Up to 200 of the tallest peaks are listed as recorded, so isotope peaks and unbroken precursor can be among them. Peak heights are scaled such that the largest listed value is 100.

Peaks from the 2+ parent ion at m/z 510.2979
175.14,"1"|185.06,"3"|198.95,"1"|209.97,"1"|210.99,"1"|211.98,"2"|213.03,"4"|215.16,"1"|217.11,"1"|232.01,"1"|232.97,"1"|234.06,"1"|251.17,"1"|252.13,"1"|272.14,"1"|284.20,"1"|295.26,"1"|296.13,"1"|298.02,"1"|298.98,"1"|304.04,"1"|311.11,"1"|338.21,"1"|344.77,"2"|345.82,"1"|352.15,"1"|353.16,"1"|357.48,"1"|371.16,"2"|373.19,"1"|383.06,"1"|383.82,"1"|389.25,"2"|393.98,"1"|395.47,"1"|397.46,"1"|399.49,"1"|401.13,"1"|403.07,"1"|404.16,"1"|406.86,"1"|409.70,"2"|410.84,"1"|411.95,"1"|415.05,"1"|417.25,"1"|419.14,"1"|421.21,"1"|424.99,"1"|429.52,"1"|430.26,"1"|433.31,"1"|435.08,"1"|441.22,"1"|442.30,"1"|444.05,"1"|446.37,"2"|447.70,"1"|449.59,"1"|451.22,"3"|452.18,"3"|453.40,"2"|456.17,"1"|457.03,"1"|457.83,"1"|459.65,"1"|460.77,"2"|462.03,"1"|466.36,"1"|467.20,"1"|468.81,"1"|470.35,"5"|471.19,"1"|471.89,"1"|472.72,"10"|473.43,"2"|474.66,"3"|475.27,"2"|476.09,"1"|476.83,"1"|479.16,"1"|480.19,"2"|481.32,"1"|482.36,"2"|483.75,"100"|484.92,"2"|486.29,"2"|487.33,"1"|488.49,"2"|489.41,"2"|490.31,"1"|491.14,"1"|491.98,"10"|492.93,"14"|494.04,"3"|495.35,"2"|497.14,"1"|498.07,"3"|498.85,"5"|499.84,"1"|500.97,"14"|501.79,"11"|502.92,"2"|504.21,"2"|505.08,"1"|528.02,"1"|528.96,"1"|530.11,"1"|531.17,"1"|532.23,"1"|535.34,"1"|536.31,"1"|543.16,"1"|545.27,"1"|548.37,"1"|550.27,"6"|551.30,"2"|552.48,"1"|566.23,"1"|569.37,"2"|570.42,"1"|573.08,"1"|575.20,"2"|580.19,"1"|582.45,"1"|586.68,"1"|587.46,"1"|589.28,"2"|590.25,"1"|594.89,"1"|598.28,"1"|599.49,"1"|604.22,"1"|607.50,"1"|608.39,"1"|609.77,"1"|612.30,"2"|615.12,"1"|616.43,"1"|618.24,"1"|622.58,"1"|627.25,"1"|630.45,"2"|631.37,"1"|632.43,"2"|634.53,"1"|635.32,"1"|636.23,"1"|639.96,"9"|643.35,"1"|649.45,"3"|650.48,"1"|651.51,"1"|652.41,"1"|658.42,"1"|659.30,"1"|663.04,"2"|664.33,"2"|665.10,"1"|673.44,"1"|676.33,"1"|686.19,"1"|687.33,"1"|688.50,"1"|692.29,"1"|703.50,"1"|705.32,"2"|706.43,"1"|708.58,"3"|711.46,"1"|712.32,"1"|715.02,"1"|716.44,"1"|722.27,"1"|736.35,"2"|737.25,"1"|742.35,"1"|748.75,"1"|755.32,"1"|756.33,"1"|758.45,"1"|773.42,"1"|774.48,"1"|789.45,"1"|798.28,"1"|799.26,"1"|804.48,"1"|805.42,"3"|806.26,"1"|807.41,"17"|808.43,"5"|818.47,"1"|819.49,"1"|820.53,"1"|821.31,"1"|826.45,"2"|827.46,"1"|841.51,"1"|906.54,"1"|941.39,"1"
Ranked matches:
1. IVASVVFER 0.99
Calculated monoisotopic mass: 1018.5811 Da
Mass error: +0.1 ppm
Share of listed intensity explained: 17%
Bond coverage: 5 of 8
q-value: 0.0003
Observed mass: 1018.581 Da
Fragment ions: y7 = 807.41 | parent-H2O++ = 500.97 | y4 = 550.27 | y7 isotope = 808.43 | b5 = 470.35 | b2 = 213.03 | y3 = 451.22 | y5 = 649.45 | a2 = 185.06 | b4 = 371.16 | y6 = 736.35 | y4 isotope = 551.30 | y5 isotope = 650.48 | b5 isotope = 471.19 | y6 isotope = 737.25

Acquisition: enzyme=trypsin. Fragmentation method: CID. Fragment m/z values are accurate only to about 0.5.